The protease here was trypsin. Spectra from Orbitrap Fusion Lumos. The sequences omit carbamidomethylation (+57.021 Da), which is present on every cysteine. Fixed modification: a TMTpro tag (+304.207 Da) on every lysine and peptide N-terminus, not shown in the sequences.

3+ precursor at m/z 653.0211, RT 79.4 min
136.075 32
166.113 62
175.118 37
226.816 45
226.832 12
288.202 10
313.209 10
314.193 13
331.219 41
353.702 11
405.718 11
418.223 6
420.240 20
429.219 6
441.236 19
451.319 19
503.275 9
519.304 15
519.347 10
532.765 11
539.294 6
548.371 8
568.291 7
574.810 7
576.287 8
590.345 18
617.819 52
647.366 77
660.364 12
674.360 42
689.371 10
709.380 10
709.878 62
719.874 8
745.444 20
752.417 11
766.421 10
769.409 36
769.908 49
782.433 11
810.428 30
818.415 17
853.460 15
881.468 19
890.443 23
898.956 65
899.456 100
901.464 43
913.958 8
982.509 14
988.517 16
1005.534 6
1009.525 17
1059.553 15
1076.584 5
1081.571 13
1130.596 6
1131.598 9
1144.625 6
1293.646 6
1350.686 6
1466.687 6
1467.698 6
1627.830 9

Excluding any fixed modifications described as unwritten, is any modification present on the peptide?
No, there is none to report.

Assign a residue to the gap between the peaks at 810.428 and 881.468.
The spacing of 71.040 matches alanine (A), whose residue mass is 71.037.

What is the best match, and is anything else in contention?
{"DVAGYAAGLELFDRR": "99%"}

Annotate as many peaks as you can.
136.08 immonium Y | 166.11 y2²⁺ | 175.12 y1 | 313.21 y2-H2O | 314.19 y2-NH3 | 331.22 y2 | 353.70 y5²⁺ | 418.22 y6²⁺ | 420.24 b1 | 429.22 y3-NH3 | 503.28 y8²⁺ | 519.30 b2 | 576.29 y4-NH3 | 590.35 b3 | 647.37 b4 | 689.37 y5-NH3 | 719.87 y13²⁺ | 769.41 y14²⁺ | 769.91 y14²⁺ iso1 | 782.43 a5 | 810.43 b5 | 818.42 y6-NH3 | 881.47 b6 | 988.52 y8-NH3 | 1009.53 b8 | 1059.55 y9-NH3 | 1076.58 y9 | 1130.60 y10-NH3 | 1293.65 y11-NH3 | 1350.69 y12-NH3
Looks chimeric with: DRESGGTGLGLAIVETAIQQHR, charge 4, m/z 653.86; its peaks: 568.29 y4 | 752.42 y6 | 853.46 y7 | 982.51 y8 | 1081.57 y9